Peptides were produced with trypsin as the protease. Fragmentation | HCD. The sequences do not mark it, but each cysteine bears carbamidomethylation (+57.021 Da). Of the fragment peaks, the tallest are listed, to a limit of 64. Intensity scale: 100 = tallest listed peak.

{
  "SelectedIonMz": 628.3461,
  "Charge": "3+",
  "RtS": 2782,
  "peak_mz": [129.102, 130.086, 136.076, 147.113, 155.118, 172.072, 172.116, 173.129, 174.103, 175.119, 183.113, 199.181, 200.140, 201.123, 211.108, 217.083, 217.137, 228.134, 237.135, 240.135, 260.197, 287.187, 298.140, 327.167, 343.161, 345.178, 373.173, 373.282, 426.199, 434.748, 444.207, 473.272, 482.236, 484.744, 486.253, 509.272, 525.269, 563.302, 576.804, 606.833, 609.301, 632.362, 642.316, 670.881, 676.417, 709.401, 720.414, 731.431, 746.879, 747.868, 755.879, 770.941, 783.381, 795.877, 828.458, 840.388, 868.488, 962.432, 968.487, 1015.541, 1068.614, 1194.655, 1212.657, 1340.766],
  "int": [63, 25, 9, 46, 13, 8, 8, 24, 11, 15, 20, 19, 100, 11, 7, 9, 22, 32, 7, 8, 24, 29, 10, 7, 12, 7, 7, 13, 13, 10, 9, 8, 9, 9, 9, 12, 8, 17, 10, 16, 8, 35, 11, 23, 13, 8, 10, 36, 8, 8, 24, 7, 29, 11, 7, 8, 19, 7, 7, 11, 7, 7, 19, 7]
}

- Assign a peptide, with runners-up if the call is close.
  NLDTVKGSSLHVGSDLLK
Confidence in the match: 0.99

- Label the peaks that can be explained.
  y(1)-H2O 129.102
y(1)-NH3 130.086
y(1) 147.113
int(TV-CO) 173.129
int(TV-H2O) 183.113
a(2) 200.140
int(TV) 201.123
b(2)-NH3 211.108
int(DT) 217.083
b(2) 228.134
int(HV) 237.135
y(2) 260.197
b(3) 343.161
int(GSSL) 345.178
int(GSDL) 373.173
y(3) 373.282
b(4)-H2O 426.199
y(8)^2+ 434.748
b(4) 444.207
b(5)-H2O 525.269
b(11)^2+ 576.804
y(12)^2+ 606.833
y(6) 632.362
y(13)^2+ 670.881
y(14)^2+ 720.414
y(7) 731.431
b(15)-H2O^2+ 746.879
b(15)^2+ 755.879
y(15)^2+ 770.941
y(16)^2+ 828.458
y(8) 868.488
b(10) 1015.541
y(10) 1068.614
y(12)-H2O 1194.655
y(12) 1212.657
y(13) 1340.766

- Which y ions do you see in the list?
  y1, y2, y3, y6, y7, y8, y10, y12, y13, y14, y15 and y16.

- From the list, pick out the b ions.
  b2, b3, b4, b10, b11 and b15.

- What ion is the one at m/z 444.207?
  The identity of the m/z 444.207 peak is b(4): the first 4 residues (NLDT), charge 1+.